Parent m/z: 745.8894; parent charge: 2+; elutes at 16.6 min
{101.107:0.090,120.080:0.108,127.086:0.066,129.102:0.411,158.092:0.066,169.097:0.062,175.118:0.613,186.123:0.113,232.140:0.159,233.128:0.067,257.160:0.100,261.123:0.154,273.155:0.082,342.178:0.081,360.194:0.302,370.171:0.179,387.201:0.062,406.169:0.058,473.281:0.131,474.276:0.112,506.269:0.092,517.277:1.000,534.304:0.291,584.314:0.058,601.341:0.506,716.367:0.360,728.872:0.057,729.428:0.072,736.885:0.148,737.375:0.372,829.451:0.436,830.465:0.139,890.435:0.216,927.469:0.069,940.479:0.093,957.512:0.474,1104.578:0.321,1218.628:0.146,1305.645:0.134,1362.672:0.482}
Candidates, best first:
  KGSNFQLDQLQGR | 99%
Modifications: none | Chemical formula: C63H103N21O21 | Monoisotopic mass: 1489.7637 Da | Intensity explained: 68% | Backbone bonds with an ion: 12 of 12 | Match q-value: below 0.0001 | Residues whose order the peaks leave open: none
Peak labels: a1 101.107, imm F 120.080, y1-17 158.092, b2-17 169.097, y1 175.118, b2 186.123, y2 232.140, b3 273.155, y3 360.194, b4-17 370.171, b4 387.201, internal-GSNF 406.169, y4 473.281, y5-17 584.314, y5 601.341, y6 716.367, p-18(2+) 736.885, p-17(2+) 737.375, y7 829.451, b8 890.435, y8-17 940.479, y8 957.512, y9 1104.578, y10 1218.628, y11 1305.645, y12 1362.672

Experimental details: Digested with trypsin. For these measurements the instrument was Orbitrap Exploris 480.